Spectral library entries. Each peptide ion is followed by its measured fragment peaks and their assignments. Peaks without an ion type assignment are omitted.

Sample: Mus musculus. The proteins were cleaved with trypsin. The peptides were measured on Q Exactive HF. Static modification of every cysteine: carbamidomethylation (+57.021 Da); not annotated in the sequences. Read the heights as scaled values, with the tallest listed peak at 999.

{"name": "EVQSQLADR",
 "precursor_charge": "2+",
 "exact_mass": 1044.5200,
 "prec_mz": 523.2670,
 "mz": [101.071, 102.055, 157.108, 175.119, 201.123, 229.118, 290.145, 339.166, 361.183, 400.206, 474.267, 514.755, 602.324, 689.356, 817.421],
 "y": [501, 471, 95, 630, 999, 128, 137, 184, 452, 195, 412, 448, 309, 884, 699],
 "annotation": ["Imm-Q", "a1", "y1-H2O", "y1", "a2", "b2", "y2", "b3-H2O", "y3", "y7-H2O(2+)", "y4", "parent-NH3(2+)", "y5", "y6", "y7"]}
How sure: 0.99